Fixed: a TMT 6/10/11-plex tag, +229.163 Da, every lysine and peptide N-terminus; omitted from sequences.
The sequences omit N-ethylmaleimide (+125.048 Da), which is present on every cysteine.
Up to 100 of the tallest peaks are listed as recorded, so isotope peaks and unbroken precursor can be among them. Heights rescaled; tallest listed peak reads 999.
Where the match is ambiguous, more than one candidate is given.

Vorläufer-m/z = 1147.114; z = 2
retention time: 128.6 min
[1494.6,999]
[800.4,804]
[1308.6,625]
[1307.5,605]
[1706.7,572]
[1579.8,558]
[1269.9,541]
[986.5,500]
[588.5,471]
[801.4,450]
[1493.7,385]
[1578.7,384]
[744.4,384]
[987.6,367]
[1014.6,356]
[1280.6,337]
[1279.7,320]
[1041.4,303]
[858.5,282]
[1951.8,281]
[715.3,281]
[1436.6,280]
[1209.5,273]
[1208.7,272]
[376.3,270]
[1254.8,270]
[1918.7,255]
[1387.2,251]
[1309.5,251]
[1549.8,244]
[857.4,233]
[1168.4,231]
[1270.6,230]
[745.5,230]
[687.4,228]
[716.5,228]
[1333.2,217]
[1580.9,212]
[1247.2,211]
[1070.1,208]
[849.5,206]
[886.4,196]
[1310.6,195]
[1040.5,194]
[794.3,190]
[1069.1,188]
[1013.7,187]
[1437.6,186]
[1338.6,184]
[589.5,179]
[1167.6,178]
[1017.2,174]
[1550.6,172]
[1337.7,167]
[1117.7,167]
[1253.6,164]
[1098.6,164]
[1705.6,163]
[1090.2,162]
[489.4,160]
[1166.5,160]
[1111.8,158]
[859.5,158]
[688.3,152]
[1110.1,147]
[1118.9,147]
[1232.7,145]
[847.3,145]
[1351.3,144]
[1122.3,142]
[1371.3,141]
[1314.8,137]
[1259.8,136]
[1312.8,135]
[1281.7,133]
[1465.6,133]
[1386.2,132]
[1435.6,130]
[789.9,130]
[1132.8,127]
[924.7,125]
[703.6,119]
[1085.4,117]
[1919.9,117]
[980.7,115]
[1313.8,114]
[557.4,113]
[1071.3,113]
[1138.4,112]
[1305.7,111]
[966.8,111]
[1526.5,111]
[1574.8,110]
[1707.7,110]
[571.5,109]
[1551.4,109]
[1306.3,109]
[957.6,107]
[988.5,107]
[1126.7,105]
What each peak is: 376.3 (y1); 489.4 (y2); 588.5 (y3); 703.6 (y4); 800.4 (y5); 986.5 (y6); 1253.6 (y9); 1578.7 (y11); 789.9 (y11++); 715.3 (b4); 1040.5 (b6); 1208.7 (b8); 1307.5 (b9); 1493.7 (b10); 794.3 (b5-H2O); 687.4 (a4); 1465.6 (a10); 589.5 (y3 13C); 801.4 (y5 13C); 987.6 (y6 13C); 1308.6 (b9 13C)
First choice: LCGSPCPAVWPDVIK, 50%; ICGSPCPAVWPDVIK, 50%
Mass alone cannot separate the I and L versions.
Observed mass: 2292.213 Da

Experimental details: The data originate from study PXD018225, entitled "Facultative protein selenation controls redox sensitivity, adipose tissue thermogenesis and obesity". Taxon: Mus musculus. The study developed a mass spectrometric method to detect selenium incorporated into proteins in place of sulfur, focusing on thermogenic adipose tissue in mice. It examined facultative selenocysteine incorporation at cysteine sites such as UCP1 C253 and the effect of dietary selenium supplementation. The digest was prepared with trypsin. How were the spectra acquired? On LTQ Orbitrap Velos, using CID. Fragment masses are of low resolution, good to about 0.5 m/z.